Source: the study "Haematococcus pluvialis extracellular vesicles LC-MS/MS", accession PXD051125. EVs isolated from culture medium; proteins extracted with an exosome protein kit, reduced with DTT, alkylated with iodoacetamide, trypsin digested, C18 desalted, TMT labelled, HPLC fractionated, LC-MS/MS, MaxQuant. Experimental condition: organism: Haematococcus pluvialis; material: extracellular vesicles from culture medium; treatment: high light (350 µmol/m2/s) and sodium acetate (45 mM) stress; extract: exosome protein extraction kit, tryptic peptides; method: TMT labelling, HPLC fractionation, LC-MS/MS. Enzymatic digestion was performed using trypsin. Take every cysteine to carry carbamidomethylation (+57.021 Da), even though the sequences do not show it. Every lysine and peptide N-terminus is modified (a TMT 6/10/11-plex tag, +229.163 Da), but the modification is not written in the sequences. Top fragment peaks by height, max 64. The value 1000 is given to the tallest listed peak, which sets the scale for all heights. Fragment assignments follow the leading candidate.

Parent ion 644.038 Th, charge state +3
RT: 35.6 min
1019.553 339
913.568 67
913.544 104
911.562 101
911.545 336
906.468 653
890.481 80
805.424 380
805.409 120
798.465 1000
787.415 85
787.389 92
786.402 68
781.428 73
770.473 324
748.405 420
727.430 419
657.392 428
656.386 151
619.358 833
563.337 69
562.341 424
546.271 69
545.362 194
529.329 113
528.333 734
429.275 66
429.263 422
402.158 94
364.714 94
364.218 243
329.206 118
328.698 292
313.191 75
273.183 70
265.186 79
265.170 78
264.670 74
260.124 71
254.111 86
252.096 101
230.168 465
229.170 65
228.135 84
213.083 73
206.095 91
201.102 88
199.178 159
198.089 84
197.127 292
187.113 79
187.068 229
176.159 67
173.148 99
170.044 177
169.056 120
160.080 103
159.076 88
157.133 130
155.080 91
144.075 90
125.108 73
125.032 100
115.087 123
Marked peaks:
m/z 562.34: y(3) +GEK
m/z 619.36: y(4) +G
m/z 748.41: y(5) +E
m/z 805.42: y(6) +G
m/z 906.47: y(7) +T
m/z 1019.55: y(8) +L
m/z 429.26: b(3) +GAA
m/z 528.33: b(4) +V
m/z 656.39: b(5) +Q
m/z 727.43: b(6) +A
m/z 798.47: b(7) +A
m/z 911.55: b(8) +I
m/z 787.42: y(6)-18
m/z 781.43: b(7)-17
m/z 770.47: a(7)
m/z 159.08: internal TG
m/z 228.14: internal VQ
m/z 230.17: whole tag
Assignment: GAAVQAAILTGEGGEK
Assignment confidence: confident, 99%
PTMs: only the fixed ones; Molecular formula: C78[13C]8H146N20[15N]2O27; Matched intensity: 57%; Bond coverage: 11 of 15; Neutral mass: 1929.092 Da